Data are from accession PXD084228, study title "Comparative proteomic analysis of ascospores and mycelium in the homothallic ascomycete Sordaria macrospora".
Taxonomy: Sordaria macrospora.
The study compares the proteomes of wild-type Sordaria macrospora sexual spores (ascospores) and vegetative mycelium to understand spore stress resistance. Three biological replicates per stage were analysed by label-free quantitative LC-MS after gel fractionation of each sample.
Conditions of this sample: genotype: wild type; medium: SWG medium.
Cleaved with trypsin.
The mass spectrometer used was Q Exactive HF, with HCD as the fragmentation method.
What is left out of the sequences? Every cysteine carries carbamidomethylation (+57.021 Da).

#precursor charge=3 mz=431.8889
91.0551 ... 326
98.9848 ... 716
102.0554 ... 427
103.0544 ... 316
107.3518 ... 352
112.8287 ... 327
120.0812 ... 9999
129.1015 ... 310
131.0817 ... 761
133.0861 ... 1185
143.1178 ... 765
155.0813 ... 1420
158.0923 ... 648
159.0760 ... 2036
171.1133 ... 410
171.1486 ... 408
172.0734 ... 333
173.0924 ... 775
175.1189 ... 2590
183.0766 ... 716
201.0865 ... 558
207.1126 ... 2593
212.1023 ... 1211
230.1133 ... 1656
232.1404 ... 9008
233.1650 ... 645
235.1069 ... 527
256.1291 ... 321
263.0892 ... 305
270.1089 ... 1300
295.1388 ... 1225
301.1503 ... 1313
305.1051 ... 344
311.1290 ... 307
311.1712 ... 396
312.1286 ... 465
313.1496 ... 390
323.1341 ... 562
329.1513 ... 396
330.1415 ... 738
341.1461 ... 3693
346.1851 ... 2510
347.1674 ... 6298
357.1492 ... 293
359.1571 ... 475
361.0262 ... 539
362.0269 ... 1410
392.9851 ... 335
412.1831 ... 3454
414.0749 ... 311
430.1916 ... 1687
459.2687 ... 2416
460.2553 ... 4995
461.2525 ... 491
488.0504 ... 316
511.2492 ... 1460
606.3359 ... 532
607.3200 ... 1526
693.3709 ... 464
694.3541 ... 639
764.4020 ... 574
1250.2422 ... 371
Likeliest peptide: EASAAVASFIN[Deamidated]GR, probability 98%
Modified residues: deamidation on N11
Chemical formula: C55H88N16O20
Error: +6.8 ppm
Explained intensity: 74%
Cleavages seen: 9 of 12
Protein: Elongation factor 3 (SMACR_03040, A0A8S8ZNZ7)
Organism: Sordaria macrospora
Order taken from the database: E1-A2, S3-A4, V6-A7
Identified fragments: {"y1": 175.12, "y2": 232.14, "y3": 347.17, "y4": 460.26, "y5": 607.32, "y6": 694.35, "b2": 201.09, "b4": 359.16, "b5": 430.19, "y1-NH3": 158.09, "y3-NH3": 330.14, "b2-H2O": 183.08, "b3-H2O": 270.11, "b4-H2O": 341.15, "b5-H2O": 412.18, "b6-H2O": 511.25, "a1": 102.06, "a2": 173.09, "internal AS-CO": 131.08, "internal AV-CO": 143.12, "internal AS": 159.08, "internal AV": 171.11, "internal SF-CO": 207.11, "internal ASA-H2O": 212.10, "internal ASA": 230.11, "internal SF": 235.11, "internal ASAA": 301.15, "Imm-F": 120.08}